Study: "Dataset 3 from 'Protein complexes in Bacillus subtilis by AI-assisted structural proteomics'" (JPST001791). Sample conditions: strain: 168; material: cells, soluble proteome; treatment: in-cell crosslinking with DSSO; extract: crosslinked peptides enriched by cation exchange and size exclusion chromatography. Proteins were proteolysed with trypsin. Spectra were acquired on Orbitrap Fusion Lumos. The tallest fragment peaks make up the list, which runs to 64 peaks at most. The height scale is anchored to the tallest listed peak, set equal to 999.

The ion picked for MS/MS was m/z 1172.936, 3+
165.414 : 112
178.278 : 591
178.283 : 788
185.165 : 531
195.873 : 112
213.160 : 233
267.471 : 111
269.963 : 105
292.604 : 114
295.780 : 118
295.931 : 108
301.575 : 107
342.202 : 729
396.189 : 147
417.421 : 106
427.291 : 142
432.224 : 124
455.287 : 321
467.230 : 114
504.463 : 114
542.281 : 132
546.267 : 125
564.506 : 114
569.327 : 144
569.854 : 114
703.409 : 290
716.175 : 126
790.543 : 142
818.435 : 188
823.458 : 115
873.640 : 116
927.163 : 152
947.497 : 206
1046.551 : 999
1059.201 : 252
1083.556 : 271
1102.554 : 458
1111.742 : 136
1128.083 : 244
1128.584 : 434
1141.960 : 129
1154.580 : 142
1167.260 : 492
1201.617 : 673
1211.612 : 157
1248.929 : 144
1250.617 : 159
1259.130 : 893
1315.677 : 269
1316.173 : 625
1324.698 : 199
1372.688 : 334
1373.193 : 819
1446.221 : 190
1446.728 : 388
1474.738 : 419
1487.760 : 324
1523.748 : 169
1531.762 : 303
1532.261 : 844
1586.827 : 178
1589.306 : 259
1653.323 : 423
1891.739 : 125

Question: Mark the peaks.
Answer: 703.409 (y(7)+); 818.435 (y(8)+ +D); 1083.556 (y(10)+ +HQ); 542.281 (y(10)++); 1211.612 (y(11)+ +Q); 1324.698 (y(12)+ +I); 1487.760 (y(13)+ +Y); 1586.827 (y(14)+ +V); 947.497 (y(17)++ +GHL); 1046.551 (y(19)++ +PT); 1128.083 (y(20)++ +Y); 1201.617 (y(21)++ +F); 1259.130 (y(22)++ +D); 1315.677 (y(23)++ +I); 1372.688 (y(24)++ +N); 1446.221 (y(25)++ +F); 1474.738 (y(26)++ +G); 1531.762 (y(27)++ +N); 1059.201 (y(28)+++ +I); 213.160 (b(2)+ +IV); 342.202 (b(3)+ +E); 455.287 (b(4)+ +I); 569.327 (b(5)+ +N); 1250.617 (y(22)-NH3++); 185.165 (a(2)+); 427.291 (a(4)+); 1167.260 (p-NH3+++); 432.224 (internal INGF); 1128.584 (y(20)++ 13C); 1316.173 (y(23)++ 13C); 1373.193 (y(24)++ 13C); 1446.728 (y(25)++ 13C); 1532.261 (y(27)++ 13C)

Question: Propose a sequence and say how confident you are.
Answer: IVEINGFNIDFYPTGHLVYIQHQDTTGVIGR (prob. 99%)